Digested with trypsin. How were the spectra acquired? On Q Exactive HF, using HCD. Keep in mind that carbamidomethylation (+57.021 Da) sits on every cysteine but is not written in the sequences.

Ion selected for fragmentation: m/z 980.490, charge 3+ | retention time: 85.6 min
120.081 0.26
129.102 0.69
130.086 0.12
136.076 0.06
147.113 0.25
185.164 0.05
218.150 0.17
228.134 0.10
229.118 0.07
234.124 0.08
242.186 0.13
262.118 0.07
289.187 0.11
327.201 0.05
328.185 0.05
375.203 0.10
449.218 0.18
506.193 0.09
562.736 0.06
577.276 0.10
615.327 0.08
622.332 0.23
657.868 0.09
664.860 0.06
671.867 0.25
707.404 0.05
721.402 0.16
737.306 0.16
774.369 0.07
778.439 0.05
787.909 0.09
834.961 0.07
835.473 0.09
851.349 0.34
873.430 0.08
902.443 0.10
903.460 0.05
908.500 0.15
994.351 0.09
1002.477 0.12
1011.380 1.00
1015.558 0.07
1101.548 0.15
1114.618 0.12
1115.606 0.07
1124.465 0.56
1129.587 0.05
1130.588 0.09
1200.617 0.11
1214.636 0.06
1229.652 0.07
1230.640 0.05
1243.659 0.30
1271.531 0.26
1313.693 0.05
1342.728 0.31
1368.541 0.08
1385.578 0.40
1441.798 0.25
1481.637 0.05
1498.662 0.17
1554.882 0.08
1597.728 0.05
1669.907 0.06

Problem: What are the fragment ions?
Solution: 147.113 (y1 +K), 218.150 (y2 +A), 289.187 (y3 +A), 449.218 (y4 +C), 577.276 (y5 +Q), 737.306 (y6 +C), 851.349 (y7 +N), 1011.380 (y8 +C), 506.193 (y8^2+), 1124.465 (y9 +I), 562.736 (y9^2+), 1271.531 (y10 +F), 1385.578 (y11 +N), 1498.662 (y12 +L), 1597.728 (y13 +V), 242.186 (b2 +IK), 1114.618 (b10), 1243.659 (b11 +E), 622.332 (b11^2+), 1342.728 (b12 +V), 671.867 (b12^2+), 1441.798 (b13 +V), 721.402 (b13^2+), 1554.882 (b14 +L), 834.961 (b15^2+ +N), 908.500 (b16^2+ +F), 129.102 (y1-H2O), 130.086 (y1-NH3), 994.351 (y8-NH3), 1368.541 (y11-NH3), 1481.637 (y12-NH3), 228.134 (LN internal), 229.118 (EV internal), 234.124 (NF-CO internal), 262.118 (NF internal), 327.201 (VLN internal), 328.185 (VEV internal), 375.203 (LNF internal), 120.081 (Imm-F)

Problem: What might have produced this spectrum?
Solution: IKPLGFTEEVEVVLNFICNCQCAAK
How sure: 0.99
Alternatives: nothing close

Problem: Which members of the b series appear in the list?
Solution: b2, b10, b11, b12, b13, b14, b15 and b16.

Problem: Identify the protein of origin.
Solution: Integrin beta (F2P81_000189, A0A6A4TG47), residues 433 to 457; the same sequence is also encoded elsewhere (other genes: 2).

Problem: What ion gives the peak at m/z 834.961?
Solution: m/z 834.961 corresponds to b15^2+, i.e. the first 15 residues (IKPLGFTEEVEVVLN), charge 2+.